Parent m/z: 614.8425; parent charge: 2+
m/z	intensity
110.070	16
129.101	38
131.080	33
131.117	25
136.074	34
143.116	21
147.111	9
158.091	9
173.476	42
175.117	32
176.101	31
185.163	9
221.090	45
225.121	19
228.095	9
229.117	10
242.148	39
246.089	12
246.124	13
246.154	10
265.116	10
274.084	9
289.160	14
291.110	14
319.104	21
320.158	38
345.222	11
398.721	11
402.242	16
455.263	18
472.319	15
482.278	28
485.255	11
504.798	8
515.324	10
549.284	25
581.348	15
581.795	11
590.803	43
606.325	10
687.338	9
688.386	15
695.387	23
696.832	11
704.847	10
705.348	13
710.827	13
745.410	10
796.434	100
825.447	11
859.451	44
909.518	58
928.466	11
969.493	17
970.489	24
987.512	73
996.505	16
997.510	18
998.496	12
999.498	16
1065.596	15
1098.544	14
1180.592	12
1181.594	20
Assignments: y1 = 175.117; y2 = 246.154; y3 = 345.222; y4 = 482.278; y5 = 581.348; y6 = 695.387; y7 = 796.434; y7^2 = 398.721; y8 = 909.518; y8^2 = 455.263; y9^2 = 504.798; b2 = 221.090; b3 = 320.158; y1-NH3 = 158.091; precursor-NH3^2 = 606.325; immonium H = 110.070; immonium Y = 136.074
Rank 1: YGVITNVHVAR, secure
Modified residues: none; Calculated mass: 1227.6724 Da; Intensity explained: 34%

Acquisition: Species of origin: Labeo rohita. Protein cleavage by trypsin. The mass spectrometer used was Orbitrap Fusion, with HCD as the fragmentation method.